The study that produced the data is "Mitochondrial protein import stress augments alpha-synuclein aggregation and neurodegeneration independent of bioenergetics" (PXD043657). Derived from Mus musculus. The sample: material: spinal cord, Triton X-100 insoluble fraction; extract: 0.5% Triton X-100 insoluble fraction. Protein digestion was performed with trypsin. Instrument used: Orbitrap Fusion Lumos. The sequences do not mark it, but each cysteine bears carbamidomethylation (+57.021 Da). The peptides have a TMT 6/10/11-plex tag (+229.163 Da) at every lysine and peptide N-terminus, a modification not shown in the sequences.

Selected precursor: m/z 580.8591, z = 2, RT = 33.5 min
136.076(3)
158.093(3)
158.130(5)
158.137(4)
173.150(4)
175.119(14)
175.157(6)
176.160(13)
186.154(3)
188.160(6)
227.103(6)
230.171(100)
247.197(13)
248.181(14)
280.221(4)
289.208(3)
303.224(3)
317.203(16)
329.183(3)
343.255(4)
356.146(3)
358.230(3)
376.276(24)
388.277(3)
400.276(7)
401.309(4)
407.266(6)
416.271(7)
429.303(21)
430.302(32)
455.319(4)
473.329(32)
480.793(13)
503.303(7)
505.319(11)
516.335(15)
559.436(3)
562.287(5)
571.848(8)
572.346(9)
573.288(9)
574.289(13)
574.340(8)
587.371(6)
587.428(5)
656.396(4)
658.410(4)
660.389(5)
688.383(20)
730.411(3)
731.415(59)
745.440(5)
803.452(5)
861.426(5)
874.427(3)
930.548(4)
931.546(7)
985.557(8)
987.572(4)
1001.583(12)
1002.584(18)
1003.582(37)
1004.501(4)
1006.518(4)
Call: SVSANPK (99%)
Mods: only the fixed ones; Error: +6.0 ppm; Share of listed intensity explained: 37%; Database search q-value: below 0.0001; From protein: Serine/threonine-protein kinase MARK2 (Mark2, Q05512); Residues: 398-404; Measured neutral mass: 1159.704 Da; Order taken from the database: none
Labelled peaks: 230.171: tag ion | 289.208: a1 | 317.203: b1 | 376.276: y1 | 388.277: a2 | 416.271: b2 | 455.319: y2-H2O | 473.329: y2 | 503.303: b3 | 571.848: parent-H2O^2 | 572.346: parent-NH3^2 | 574.340: b4 | 587.371: y3 | 658.410: y4 | 660.389: a5 | 688.383: b5 | 745.440: y5